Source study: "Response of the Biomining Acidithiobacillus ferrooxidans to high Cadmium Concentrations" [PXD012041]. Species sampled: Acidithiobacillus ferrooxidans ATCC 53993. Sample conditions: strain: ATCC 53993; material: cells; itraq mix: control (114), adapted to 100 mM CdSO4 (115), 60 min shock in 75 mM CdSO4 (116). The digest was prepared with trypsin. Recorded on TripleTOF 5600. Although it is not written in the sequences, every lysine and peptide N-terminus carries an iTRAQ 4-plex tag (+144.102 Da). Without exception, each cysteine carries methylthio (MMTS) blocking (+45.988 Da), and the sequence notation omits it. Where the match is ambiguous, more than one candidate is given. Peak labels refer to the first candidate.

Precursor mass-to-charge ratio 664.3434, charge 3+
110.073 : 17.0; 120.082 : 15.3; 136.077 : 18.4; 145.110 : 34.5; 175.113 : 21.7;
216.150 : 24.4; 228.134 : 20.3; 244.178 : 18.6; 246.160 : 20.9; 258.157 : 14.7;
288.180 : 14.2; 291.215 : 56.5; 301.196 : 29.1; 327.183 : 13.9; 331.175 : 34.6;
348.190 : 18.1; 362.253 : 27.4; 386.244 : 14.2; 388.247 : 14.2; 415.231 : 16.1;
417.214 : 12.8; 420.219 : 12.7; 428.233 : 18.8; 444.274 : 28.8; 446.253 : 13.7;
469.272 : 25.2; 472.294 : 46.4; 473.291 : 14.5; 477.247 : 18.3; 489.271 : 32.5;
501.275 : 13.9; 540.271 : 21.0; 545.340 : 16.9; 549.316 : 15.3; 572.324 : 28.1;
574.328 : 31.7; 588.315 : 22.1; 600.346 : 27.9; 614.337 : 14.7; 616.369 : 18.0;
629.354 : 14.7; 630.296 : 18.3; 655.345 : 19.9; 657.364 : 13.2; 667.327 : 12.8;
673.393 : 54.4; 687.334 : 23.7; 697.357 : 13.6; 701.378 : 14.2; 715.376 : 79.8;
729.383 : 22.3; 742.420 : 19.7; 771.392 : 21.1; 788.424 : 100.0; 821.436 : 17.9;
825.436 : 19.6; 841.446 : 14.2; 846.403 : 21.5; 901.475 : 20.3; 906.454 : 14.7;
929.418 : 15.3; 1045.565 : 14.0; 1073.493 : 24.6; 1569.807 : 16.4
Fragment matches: {"y5": 545.340, "y6": 616.369, "y7": 673.393, "b1": 244.178, "b3": 472.294, "b4": 600.346, "b5": 715.376, "b6": 846.403, "y14-H2O++": 687.334, "b5-H2O": 697.357, "b9-H2O": 1073.493, "cleaved tag": 145.110}
Peptide matches:
1) VLDQDMTGSLNGATGVLR (90%)
PTMs: only the fixed ones; Formula: C80[13C]3H143N24[15N]O29S; Theoretical neutral mass: 1990.0275 Da; Precursor error: -9.6 ppm; Share of listed intensity explained: 26%; Bond coverage: 8 of 17; Taxon: Acidithiobacillus ferrooxidans; Residues the ladder does not order: L2-D3, T7-N11, T14-R18